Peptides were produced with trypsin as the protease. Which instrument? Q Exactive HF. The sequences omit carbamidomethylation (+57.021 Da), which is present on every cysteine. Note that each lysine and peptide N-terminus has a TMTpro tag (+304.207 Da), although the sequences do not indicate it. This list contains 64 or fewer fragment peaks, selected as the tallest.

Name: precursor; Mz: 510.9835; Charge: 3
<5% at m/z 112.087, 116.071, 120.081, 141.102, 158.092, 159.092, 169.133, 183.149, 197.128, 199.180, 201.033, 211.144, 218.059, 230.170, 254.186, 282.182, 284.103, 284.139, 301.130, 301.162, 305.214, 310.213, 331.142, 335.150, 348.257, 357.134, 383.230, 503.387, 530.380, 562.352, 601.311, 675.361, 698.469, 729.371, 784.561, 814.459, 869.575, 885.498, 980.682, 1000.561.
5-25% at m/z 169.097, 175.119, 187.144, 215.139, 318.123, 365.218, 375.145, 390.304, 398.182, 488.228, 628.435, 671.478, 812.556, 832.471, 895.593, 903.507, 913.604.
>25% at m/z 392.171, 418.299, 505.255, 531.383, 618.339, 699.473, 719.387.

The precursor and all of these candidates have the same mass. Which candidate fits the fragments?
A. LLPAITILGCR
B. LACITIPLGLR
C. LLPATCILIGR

Result: A, LLPAITILGCR.

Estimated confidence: 99%
Peaks accounted for:
imm(R-NH3): 112.087
int. PA-CO: 141.102
y1-NH3: 158.092
int. PA: 169.097
y1: 175.119
int. LP-CO: 183.149
int. IT-CO: 187.144
int. IT-H2O: 197.128
int. LP: 211.144
int. IT: 215.139
int. GC: 218.059
int. LPA: 282.182
y5-NH3 2+: 301.162
cleaved tag: 305.214
y2-NH3: 318.123
int. LGC: 331.142
y2: 335.150
y3-NH3: 375.145
int. PAIT: 383.230
a1: 390.304
y3: 392.171
b1: 418.299
y4-NH3: 488.228
a2: 503.387
y4: 505.255
b2: 531.383
y5-NH3: 601.311
y5: 618.339
b3: 628.435
a4: 671.478
b4: 699.473
y6: 719.387
a5: 784.561
b5: 812.556
y7-H2O: 814.459
y7: 832.471
y8-H2O: 885.498
b6-H2O: 895.593
y8: 903.507
b6: 913.604
y9: 1000.561